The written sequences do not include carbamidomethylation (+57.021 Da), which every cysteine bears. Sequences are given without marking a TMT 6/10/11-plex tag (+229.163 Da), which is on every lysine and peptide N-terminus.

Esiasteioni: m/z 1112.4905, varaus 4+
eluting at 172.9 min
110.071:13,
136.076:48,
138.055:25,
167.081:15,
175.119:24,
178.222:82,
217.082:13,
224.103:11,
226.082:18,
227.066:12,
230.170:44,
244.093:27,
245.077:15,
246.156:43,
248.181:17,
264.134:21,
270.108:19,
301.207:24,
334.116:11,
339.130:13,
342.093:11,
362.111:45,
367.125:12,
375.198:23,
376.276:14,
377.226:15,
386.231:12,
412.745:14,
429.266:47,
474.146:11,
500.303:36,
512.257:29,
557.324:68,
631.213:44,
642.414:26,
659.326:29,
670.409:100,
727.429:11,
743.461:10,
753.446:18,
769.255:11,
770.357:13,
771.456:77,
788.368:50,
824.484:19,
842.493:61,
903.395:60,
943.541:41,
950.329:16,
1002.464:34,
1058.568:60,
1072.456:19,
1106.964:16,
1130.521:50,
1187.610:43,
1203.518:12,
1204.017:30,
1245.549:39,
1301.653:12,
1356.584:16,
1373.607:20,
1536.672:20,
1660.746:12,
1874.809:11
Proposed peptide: AQAGLTATDENEDDLGLPPS[+79.9663]PGDSSYYQDQVDEFHEAR, probability 0.60 or AQAGLTATDENEDDLGLPPSPGDS[+79.9663]SYYQDQVDEFHEAR, probability 0.20 or AQAGLTATDENEDDLGLPPSPGDSS[+79.9663]YYQDQVDEFHEAR, probability 0.20
The site of the modification is ambiguous.
Source protein: Something about silencing protein 10 (Utp3, Q9JI13)
Explained peaks for the leading candidate:
ion	m/z
imm. H	110.071
imm. Y	136.076
y_1+	175.119
internal-TD	217.082
internal-EN-H2O	226.082
internal-DE-H2O	227.066
whole tag	230.170
internal-EN	244.093
internal-DE	245.077
y_2+	246.156
internal-PGD	270.108
b_1+	301.207
internal-PPS[+79.9663]	362.111
y_3+	375.198
b_2+	429.266
internal-NEDD	474.146
b_3+	500.303
y_4+	512.257
b_4+	557.324
internal-PPS[+79.9663]PGD	631.213
a_5+	642.414
y_5+	659.326
b_5+	670.409
a_6+	743.461
b_6-H2O+	753.446
y_6-H2O+	770.357
b_6+	771.456
y_6+	788.368
b_7-H2O+	824.484
b_7+	842.493
y_7+	903.395
b_8+	943.541
y_8+	1002.464
b_9+	1058.568
y_9+	1130.521
b_10+	1187.610
y_21-H3PO4++	1203.518
y_21-H3PO4++ M+1	1204.017
y_10+	1245.549
b_11+	1301.653
y_11-NH3+	1356.584
y_11+	1373.607
y_12+	1536.672
b_14+	1660.746

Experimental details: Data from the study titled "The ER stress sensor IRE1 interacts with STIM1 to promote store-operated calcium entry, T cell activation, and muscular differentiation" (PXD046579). Sample origin: Mus musculus. Sample conditions: strain: mouse embryonic fibroblasts; material: cells; medium: 25 mM glucose medium; extract: Fe-NTA phosphopeptide enrichment; mixed genotypes: IRE1 knockout and IRE1 knockout with IRE1-HA re-expression. The protease here was trypsin. Peptides were fragmented with HCD and the spectra were recorded on Orbitrap Fusion Lumos.